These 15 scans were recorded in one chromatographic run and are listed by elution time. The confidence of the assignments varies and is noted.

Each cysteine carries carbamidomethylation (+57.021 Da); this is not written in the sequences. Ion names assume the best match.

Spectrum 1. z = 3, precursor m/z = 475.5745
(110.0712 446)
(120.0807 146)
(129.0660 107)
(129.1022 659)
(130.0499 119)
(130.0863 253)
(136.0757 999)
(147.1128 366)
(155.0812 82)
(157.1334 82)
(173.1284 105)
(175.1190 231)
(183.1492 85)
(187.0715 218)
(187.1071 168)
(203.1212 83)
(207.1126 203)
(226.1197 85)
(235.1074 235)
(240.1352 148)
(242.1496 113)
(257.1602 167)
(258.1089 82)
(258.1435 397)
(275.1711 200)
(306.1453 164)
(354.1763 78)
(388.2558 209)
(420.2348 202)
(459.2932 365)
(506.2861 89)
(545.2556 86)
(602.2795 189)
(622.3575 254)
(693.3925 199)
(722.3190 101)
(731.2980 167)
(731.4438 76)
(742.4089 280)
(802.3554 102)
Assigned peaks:
immonium Y	136.0757
y_1-H2O	129.1022
b_2	258.1435
y_1	147.1128
y_4	459.2932
y_5	622.3575
y_1-NH3	130.0863
internal AY	235.1074
internal GE	187.0715
y_3	388.2558
internal AY-CO	207.1126
y_2	275.1711
y_6	693.3925
b_6	602.2795
y_2-H2O	257.1602
internal AYA	306.1453
b_2-H2O	240.1352
internal LQ	242.1496
internal AG	129.0660
b_8	802.3554
b_5	545.2556
internal EAG	258.1089
Top hit: KESEAGEAYALQK via the M+1 peak
Estimated confidence: 99%

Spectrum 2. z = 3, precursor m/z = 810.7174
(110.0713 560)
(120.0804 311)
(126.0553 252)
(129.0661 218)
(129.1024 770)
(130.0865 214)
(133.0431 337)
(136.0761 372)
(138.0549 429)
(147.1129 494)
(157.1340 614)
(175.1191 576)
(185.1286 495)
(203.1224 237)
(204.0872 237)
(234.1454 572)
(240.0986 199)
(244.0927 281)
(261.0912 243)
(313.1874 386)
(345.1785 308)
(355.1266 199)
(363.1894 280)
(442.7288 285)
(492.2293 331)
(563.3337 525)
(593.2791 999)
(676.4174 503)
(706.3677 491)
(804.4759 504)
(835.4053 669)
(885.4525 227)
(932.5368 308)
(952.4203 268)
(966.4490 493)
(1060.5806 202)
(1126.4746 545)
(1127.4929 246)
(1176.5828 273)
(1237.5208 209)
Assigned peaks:
y_5	593.2791
y_1-H2O	129.1024
y_7	835.4053
a_2	157.1340
y_2	234.1454
immonium H	110.0713
y_9	1126.4746
b_5	563.3337
b_7	804.4759
b_6	676.4174
b_2	185.1286
y_1	147.1129
y_8	966.4490
y_6	706.3677
b_3	313.1874
immonium C(cam)	133.0431
y_4	492.2293
b_8	932.5368
y_3-H2O	345.1785
internal QD	244.0927
y_3	363.1894
internal ME	261.0912
y_1-NH3	130.0865
y_10-NH3	1237.5208
b_9	1060.5806
Top hit: LAQIHIQQQDQCMEITEESK via the M+1 peak
Estimated confidence: 95%

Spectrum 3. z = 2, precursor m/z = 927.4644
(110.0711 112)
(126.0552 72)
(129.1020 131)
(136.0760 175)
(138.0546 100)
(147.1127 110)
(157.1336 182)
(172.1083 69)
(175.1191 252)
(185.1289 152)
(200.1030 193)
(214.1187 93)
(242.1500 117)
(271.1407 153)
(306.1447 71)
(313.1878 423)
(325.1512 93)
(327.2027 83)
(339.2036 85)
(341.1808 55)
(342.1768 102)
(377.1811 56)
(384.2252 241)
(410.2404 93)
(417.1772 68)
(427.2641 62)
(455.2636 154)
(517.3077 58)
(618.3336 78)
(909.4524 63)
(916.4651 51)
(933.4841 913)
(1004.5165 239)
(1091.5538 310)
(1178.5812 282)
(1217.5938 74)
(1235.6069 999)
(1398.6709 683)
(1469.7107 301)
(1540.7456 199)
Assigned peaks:
y_13	1235.6069
y_9	933.4841
y_14	1398.6709
b_3	313.1878
y_11	1091.5538
y_15	1469.7107
y_12	1178.5812
y_1	175.1191
b_4	384.2252
y_10	1004.5165
y_16	1540.7456
internal QA	200.1030
a_2	157.1336
immonium Y	136.0760
b_5	455.2636
internal QAA	271.1407
b_2	185.1289
internal LQ	242.1500
y_13-H2O	1217.5938
internal AAY	306.1447
internal QA-CO	172.1083
a_5	427.2641
y_5	517.3077
y_9-NH3	916.4651
Top hit: ALQAAYGSSAPSMTSAALR via the M+1 peak
Estimated confidence: 99%

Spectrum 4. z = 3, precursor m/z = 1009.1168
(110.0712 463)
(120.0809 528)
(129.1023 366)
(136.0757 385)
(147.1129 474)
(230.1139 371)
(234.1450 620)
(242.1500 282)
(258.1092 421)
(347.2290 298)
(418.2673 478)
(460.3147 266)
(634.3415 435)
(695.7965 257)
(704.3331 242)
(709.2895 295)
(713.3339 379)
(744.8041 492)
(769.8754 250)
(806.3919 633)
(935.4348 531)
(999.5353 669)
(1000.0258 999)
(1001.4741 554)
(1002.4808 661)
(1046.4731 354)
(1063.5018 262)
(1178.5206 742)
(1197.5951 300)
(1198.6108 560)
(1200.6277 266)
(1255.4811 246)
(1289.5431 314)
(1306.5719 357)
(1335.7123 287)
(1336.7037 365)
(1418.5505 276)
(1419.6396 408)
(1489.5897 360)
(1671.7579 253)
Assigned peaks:
y_11	1178.5206
y_8	806.3919
y_9	935.4348
immonium F	120.0809
b_14-H2O(2+)	744.8041
y_4	418.2673
y_1	147.1129
immonium H	110.0712
y_6	634.3415
b_2	258.1092
immonium Y	136.0757
a_2	230.1139
y_1-H2O	129.1023
b_14-NH3	1489.5897
y_12	1306.5719
y_10-NH3	1046.4731
y_12-NH3	1289.5431
b_13-H2O(2+)	709.2895
internal LQ	242.1500
b_13-NH3	1418.5505
y_10	1063.5018
b_12-NH3	1255.4811
Top hit: QEFEATEDHAGGYAVLQDQEGDTDTGLK via the M+1 peak
Estimated confidence: 90%

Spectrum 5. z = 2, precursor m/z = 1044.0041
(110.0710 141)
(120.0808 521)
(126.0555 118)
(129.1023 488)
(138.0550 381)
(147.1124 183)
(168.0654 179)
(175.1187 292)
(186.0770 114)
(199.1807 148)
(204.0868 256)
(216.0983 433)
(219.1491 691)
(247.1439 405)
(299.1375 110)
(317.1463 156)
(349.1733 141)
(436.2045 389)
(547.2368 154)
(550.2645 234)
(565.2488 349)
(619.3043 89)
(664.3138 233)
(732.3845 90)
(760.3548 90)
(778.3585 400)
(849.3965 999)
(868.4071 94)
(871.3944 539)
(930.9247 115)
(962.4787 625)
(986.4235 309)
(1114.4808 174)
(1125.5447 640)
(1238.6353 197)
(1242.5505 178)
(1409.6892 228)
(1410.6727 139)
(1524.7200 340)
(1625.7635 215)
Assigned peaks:
y_8	849.3965
a_2	219.1491
y_10	1125.5447
y_9	962.4787
immonium F	120.0808
y_1-H2O	129.1023
internal SQ	216.0983
b_2	247.1439
y_7	778.3585
y_4	436.2045
y_5	565.2488
y_14	1524.7200
y_6	664.3138
y_13	1409.6892
y_15	1625.7635
y_11	1238.6353
y_1	147.1124
internal SQT	317.1463
y_5-H2O	547.2368
y_3	349.1733
internal SQT-H2O	299.1375
y_16-H2O(2+)	868.4071
y_7-H2O	760.3548
Top hit: FVSQTN(deam)GNLYIANVESSDK
Estimated confidence: 85%
Lower-ranked matches: FVSQTNGN(deam)LYIANVESSDK, probability 10%

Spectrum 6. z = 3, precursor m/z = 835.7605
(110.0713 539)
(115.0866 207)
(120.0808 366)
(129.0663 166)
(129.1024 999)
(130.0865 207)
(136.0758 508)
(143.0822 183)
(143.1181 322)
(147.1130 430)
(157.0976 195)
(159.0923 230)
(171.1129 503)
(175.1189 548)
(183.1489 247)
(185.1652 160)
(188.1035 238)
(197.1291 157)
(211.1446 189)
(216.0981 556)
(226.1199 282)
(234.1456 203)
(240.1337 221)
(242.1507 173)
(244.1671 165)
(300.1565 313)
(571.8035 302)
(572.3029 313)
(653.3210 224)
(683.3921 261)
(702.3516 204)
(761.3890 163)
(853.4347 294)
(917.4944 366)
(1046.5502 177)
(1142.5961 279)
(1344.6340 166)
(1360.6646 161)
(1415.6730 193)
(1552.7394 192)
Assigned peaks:
y_1-H2O	129.1024
immonium H	110.0713
immonium Y	136.0758
b_2	171.1129
y_1	147.1130
y_8	917.4944
a_2	143.1181
y_10(2+) iso1	572.3029
y_10(2+)	571.8035
y_10	1142.5961
immonium W	159.0923
internal AAP	240.1337
y_1-NH3	130.0865
y_2	234.1456
y_6	761.3890
b_13	1360.6646
Top hit: VAIYSPHTAYDAAPQGVNNWLSK via the M+3 peak
Estimated confidence: 90%

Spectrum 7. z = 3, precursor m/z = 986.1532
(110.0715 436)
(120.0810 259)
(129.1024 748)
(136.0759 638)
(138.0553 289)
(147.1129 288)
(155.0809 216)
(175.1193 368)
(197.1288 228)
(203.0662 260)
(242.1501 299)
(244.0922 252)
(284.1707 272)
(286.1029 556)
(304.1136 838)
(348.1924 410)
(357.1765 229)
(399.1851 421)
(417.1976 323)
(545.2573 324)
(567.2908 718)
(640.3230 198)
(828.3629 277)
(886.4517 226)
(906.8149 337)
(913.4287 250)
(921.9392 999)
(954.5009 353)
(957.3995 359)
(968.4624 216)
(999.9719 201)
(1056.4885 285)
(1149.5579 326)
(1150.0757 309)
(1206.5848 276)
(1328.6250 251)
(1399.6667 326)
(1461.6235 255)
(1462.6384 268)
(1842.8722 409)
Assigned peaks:
y_16(2+)	921.9392
b_3	304.1136
y_1-H2O	129.1024
y_5	567.2908
b_3-H2O	286.1029
immonium H	110.0715
b_4-H2O	399.1851
y_16	1842.8722
y_8	957.3995
y_21(2+)	1149.5579
b_5	545.2573
b_4	417.1976
internal LQ	242.1501
y_1	147.1129
y_9	1056.4885
y_7	828.3629
y_2	284.1707
y_12 iso1	1462.6384
b_2	203.0662
immonium F	120.0810
y_12	1461.6235
y_16-NH3(2+)	913.4287
internal ADLG	357.1765
internal VP	197.1288
internal PG	155.0809
y_18(2+)	999.9719
b_6-H2O	640.3230
Top hit: SDTLQIADLGVPGVKEEFVETCPGEHK via the M+1 peak
Estimated confidence: 99%

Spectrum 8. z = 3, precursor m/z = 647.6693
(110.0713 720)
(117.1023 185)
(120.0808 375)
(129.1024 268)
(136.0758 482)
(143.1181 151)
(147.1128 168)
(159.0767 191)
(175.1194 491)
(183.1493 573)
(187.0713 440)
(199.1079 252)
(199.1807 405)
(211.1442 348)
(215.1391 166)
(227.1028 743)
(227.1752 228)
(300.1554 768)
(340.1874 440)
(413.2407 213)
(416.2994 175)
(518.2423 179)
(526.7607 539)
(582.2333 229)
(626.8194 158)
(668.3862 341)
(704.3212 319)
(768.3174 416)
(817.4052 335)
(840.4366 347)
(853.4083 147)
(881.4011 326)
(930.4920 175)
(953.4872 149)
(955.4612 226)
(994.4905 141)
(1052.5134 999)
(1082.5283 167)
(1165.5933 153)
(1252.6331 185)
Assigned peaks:
immonium H	110.0713
y_1	175.1194
y_11	1252.6331
y_9	1082.5283
y_11(2+)	626.8194
y_8	953.4872
Top hit: VCTTLLGLEDHLNALDR via the M+1 peak
Estimated confidence: 80%
Lower-ranked matches: none of these, probability 20%

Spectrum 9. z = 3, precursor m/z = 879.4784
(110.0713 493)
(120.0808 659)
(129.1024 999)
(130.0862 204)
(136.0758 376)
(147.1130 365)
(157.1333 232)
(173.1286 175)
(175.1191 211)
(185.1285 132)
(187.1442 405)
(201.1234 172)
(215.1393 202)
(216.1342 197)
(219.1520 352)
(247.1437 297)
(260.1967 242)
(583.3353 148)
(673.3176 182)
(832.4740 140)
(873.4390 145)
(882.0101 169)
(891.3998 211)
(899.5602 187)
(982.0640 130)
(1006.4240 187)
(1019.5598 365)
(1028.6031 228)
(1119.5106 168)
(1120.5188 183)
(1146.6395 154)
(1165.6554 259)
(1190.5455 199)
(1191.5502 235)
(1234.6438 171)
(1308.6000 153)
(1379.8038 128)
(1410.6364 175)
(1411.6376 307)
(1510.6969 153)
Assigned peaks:
y_1-H2O	129.1024
immonium H	110.0713
y_3(2+)	187.1442
y_1	147.1130
y_11	1165.6554
y_2	260.1967
y_10	1028.6031
y_1-NH3	130.0862
b_2	216.1342
y_9	899.5602
b_6	673.3176
y_18(2+)	882.0101
y_11(2+)	583.3353
b_8	873.4390
y_17(2+)	832.4740
y_20(2+)	982.0640
y_13	1379.8038
Top hit: SKDDQVTVVGAGVTLHEALAAAELLK via the M+1 peak
Estimated confidence: 90%

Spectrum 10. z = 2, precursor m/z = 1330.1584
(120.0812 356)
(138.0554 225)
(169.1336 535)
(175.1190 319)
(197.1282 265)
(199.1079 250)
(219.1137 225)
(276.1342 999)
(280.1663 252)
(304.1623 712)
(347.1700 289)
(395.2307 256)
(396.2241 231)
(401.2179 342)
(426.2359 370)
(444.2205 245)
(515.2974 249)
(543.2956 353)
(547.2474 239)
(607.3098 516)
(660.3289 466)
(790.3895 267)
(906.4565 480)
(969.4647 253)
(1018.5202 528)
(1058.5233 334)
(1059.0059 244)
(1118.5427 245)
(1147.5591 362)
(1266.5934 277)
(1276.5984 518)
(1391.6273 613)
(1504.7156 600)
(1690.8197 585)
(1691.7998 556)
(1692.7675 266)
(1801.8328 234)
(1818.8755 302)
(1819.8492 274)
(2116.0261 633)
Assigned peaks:
b_3	276.1342
y_2	304.1623
y_18	2116.0261
y_12	1391.6273
y_13	1504.7156
y_14	1690.8197
internal PV-CO	169.1336
y_9	1018.5202
y_11	1276.5984
y_5	660.3289
internal PTVQ	426.2359
y_10	1147.5591
immonium F	120.0812
b_6	543.2956
y_18(2+)	1058.5233
y_1	175.1190
y_15	1818.8755
b_4	347.1700
internal PV	197.1282
internal PVPT	395.2307
internal PT	199.1079
a_6	515.2974
b_5	444.2205
y_4	547.2474
y_15-NH3	1801.8328
b_2	219.1137
Top hit: AFGAPVPTVQWLDEEGTTVLQDER via the M+1 peak
Estimated confidence: 99%

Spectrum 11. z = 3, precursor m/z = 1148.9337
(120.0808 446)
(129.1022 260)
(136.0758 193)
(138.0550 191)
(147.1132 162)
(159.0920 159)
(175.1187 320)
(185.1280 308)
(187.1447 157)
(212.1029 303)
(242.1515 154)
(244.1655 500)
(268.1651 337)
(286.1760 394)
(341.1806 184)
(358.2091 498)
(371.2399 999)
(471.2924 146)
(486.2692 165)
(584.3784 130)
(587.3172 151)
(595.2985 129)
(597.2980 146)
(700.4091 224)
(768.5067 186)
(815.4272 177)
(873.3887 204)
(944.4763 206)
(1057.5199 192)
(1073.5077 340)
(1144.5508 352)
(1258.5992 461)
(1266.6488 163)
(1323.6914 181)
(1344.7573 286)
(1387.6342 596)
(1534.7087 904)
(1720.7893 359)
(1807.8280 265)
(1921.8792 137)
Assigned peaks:
y_2	244.1655
y_3	358.2091
immonium F	120.0808
b_3	286.1760
b_3-H2O	268.1651
b_2	185.1280
y_12	1344.7573
y_1-H2O	129.1022
y_7	768.5067
y_3-NH3	341.1806
y_24(2+)	1323.6914
y_1	147.1132
internal ALG	242.1515
y_4	471.2924
y_5	584.3784
Top hit: LATLGGSQALGLDN(deam)EIGNFEVGKEFDALLINPK
Estimated confidence: 35%
Lower-ranked matches: LATLGGSQALGLDNEIGN(deam)FEVGKEFDALLINPK, probability 30%; LATLGGSQ(deam)ALGLDNEIGNFEVGKEFDALLINPK, probability 10%; LATLGGSQALGLDNEIGNFEVGKEFDALLINPK via the M+1 peak, probability 10%

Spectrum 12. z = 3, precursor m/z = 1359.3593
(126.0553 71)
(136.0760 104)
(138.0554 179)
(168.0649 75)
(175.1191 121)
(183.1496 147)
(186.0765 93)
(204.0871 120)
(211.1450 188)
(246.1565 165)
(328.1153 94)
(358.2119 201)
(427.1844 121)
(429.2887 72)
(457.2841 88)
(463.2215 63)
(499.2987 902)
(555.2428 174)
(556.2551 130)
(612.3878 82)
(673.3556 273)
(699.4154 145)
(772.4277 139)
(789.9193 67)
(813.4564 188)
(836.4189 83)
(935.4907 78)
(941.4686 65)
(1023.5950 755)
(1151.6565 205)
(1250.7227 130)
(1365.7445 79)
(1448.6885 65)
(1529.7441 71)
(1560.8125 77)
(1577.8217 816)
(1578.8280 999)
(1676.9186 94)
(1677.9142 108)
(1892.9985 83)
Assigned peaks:
y_15 iso1	1578.8280
y_5	499.2987
y_15	1577.8217
y_10	1023.5950
internal PIFVTD	673.3556
y_11	1151.6565
internal PIF	358.2119
y_8	813.4564
internal PI	211.1450
internal PDDVQ	555.2428
y_2	246.1565
internal PI-CO	183.1496
y_7	699.4154
b_5-H2O	556.2551
y_12	1250.7227
internal DVPD	427.1844
y_1	175.1191
y_16 iso1	1677.9142
immonium Y	136.0760
y_16	1676.9186
internal PDD	328.1153
internal PIFV	457.2841
y_18	1892.9985
y_6	612.3878
y_13	1365.7445
y_15-NH3	1560.8125
b_14	1448.6885
internal FVTD	463.2215
Top hit: SWQTASTTLSASNLIYPIFVTDVPDDVQPINSLPGVAR via the M+3 peak
Estimated confidence: 65%
Lower-ranked matches: SWQTASTTLSASN(deam)LIYPIFVTDVPDDVQPINSLPGVAR via the M+2 peak, probability 25%

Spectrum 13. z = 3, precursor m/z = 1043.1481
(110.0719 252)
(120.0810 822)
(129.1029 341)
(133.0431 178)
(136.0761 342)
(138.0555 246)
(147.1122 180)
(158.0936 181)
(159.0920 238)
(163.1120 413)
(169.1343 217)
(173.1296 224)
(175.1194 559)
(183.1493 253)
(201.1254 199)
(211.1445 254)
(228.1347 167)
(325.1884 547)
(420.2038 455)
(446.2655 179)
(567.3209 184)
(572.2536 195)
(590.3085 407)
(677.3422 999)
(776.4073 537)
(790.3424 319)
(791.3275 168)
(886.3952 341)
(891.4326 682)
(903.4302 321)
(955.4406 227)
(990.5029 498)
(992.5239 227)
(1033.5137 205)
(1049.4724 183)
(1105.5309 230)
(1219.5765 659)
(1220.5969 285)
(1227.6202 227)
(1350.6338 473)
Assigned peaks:
y_6	677.3422
immonium F	120.0810
y_8	891.4326
y_11	1219.5765
y_1	175.1194
internal PLN	325.1884
y_7	776.4073
y_9	990.5029
y_12	1350.6338
y_3	420.2038
y_5	590.3085
b_9-NH3	886.3952
b_9	903.4302
b_8	790.3424
internal LP	211.1445
internal LP-CO	183.1493
y_10	1105.5309
b_12	1227.6202
y_1-NH3	158.0936
immonium C(cam)	133.0431
internal LN	228.1347
Top hit: LMSANASDLPLNIECFMNDVDVSGIMNR via the M+1 peak
Estimated confidence: 80%
Lower-ranked matches: LMSANASDLPLN(deam)IECFMNDVDVSGIMNR, probability 5%

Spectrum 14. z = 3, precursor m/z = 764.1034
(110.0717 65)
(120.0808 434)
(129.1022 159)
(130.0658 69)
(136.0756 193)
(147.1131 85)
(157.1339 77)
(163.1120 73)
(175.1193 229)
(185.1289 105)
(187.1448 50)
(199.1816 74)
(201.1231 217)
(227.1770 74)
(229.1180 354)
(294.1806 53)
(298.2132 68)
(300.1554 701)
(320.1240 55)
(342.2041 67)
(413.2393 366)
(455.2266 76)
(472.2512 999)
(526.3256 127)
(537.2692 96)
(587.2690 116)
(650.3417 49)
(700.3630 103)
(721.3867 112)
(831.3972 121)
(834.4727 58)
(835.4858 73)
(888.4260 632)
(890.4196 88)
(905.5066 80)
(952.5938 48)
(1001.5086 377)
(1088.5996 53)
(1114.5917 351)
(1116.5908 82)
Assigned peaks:
immonium F	120.0808
y_1-H2O	129.1022
y_7	721.3867
y_5	537.2692
y_1	147.1131
y_11-NH3	1116.5908
y_9	905.5066
y_8	834.4727
y_2	294.1806
y_6	650.3417
b_9	952.5938
Top hit: SVKPQILSVFGDIALALGGEFK via the M+1 peak
Estimated confidence: 90%

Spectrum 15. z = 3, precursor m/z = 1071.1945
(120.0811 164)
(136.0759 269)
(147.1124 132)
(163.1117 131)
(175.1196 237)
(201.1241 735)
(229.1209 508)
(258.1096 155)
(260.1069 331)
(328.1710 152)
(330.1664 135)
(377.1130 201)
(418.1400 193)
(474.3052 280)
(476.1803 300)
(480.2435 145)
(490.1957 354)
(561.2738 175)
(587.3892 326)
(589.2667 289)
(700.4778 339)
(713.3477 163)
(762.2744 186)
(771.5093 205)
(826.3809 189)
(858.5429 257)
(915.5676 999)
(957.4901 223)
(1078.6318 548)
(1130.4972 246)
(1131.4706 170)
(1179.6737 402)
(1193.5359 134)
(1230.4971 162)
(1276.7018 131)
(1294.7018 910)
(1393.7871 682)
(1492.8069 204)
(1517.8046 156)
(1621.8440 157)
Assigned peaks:
y_9	915.5676
y_12	1294.7018
internal SI	201.1241
y_13	1393.7871
y_10	1078.6318
internal EV	229.1209
y_11	1179.6737
internal CSEL	490.1957
y_6	700.4778
b_2	260.1069
y_5	587.3892
b_4	476.1803
b_5	589.2667
y_4	474.3052
immonium Y	136.0759
y_8	858.5429
y_1	175.1196
y_7	771.5093
internal CSE	377.1130
internal QEC	418.1400
b_8-H2O	826.3809
a_5	561.2738
internal QE	258.1096
internal SEL	330.1664
y_12-H2O	1276.7018
Top hit: VCSELPASISQECQEVVDTYGSAILSVLR via the M+1 peak
Estimated confidence: 95%

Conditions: The sample was sourced from Oryctolagus cuniculus. Conditions of this sample: material: brain-derived extracellular vesicles. The digestion used trypsin. Acquisition instrument: Orbitrap Exploris 240.